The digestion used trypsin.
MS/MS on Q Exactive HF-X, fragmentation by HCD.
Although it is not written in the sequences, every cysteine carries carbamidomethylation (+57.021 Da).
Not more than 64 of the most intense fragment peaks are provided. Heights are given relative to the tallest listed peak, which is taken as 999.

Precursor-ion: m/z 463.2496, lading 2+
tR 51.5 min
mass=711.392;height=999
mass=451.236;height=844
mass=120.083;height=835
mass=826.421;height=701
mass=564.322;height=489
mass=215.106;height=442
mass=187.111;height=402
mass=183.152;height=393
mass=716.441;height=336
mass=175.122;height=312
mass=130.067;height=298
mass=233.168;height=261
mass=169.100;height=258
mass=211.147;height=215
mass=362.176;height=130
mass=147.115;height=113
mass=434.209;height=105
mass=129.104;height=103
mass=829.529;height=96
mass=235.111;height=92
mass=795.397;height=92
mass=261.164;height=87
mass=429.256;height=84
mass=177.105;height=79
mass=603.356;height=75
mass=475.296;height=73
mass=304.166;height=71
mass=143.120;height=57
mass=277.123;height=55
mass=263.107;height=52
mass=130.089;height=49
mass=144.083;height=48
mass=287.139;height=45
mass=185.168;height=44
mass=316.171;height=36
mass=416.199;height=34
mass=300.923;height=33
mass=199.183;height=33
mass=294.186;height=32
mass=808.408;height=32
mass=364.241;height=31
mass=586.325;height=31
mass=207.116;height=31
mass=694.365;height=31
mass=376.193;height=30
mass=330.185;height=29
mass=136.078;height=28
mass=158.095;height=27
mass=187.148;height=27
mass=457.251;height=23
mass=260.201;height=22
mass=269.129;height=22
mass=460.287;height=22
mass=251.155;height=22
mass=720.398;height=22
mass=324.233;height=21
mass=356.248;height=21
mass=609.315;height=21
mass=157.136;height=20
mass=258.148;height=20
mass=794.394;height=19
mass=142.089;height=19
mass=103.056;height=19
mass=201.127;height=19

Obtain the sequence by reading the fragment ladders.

For precursor m/z 463.2496 and charge 2+: neutral mass 924.485 Da.

y series, reading in from the C-terminus, initial value water plus a proton (19.018):
y1 175.122: +156.104 = R
y2 304.166: +129.044 = E
y3 451.236: +147.070 = F
y4 564.322: +113.086 = L/I
y5 711.392: +147.070 = F
y6 826.421: +115.029 = D
Subtracting the last y ion from MH+: 99.07 = V

From the N-terminus, the b series, with one proton (1.007) as its origin:
b2 215.106: +214.099 = possibly D + V
b3 362.176: +147.070 = F

The peptide matched here is VDFIFER; its mass is calculated as 924.471 Da. Note that the steps do not separate L from I.

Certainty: confident, 99%
What each peak is: 120.083 F immonium; 158.095 y1-NH3; 175.122 y1; 187.111 a2; 215.106 b2; 233.168 FI-CO internal; 235.111 DF-CO internal; 261.164 FI internal; 263.107 DF internal; 277.123 FE internal; 287.139 y2-NH3; 304.166 y2; 362.176 b3; 376.193 DFI internal; 434.209 y3-NH3; 451.236 y3; 457.251 b4-H2O; 564.322 y4; 694.365 y5-NH3; 711.392 y5; 808.408 y6-H2O; 826.421 y6